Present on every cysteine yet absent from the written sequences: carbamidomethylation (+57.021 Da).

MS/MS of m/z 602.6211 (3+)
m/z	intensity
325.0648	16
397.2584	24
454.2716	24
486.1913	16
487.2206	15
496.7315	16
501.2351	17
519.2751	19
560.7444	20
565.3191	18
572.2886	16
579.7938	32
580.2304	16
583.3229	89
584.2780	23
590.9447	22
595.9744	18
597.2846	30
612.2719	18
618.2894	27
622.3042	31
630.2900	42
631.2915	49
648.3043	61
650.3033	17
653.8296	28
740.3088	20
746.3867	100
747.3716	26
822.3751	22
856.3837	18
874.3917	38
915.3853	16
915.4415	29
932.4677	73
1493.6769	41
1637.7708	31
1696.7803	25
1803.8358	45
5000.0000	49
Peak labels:
mz,ion
397.26,y3
454.27,y4
501.24,b4
565.32,y5-H2O
579.79,y9^2
583.32,y5
612.27,b9^2
630.29,b5-H2O
648.30,b5
746.39,y6
856.38,b7-H2O
874.39,b7
915.44,y7-NH3
932.47,y7
Candidates, best first:
  EKNEFPEWYEGLHK [very high]
Modifications: none | Elemental formula: C84H116N20O25 | Mass error: -0.3 ppm | Explained intensity: 47% | Bond coverage: 7 of 13 | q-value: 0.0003 | Neutral mass: 1804.841 Da

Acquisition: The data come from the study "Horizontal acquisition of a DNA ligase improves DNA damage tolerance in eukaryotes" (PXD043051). The sample is from Adineta vaga. Experimental condition: material: whole animal soluble protein extract. For digestion, trypsin was used. Instrument of acquisition: timsTOF Pro.